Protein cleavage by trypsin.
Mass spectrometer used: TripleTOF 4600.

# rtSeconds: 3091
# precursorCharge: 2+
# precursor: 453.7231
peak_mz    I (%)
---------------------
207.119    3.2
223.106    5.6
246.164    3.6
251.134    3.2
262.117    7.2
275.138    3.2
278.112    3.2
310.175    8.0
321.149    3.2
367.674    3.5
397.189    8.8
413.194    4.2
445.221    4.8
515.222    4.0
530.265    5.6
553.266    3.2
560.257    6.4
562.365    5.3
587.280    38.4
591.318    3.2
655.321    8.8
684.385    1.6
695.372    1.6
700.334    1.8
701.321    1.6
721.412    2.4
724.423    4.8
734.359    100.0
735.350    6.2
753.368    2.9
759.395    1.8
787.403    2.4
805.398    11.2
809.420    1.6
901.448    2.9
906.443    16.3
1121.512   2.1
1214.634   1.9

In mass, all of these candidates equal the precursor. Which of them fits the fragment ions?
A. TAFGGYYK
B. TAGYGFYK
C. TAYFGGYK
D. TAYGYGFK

Answer: A (TAFGGYYK).

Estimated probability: 99%
Fragment annotation:
262.12 int FGG
278.11 int GGY
310.18 y2
367.67 y6^2+
530.27 y4
587.28 y5
734.36 y6
805.40 y7
906.44 parent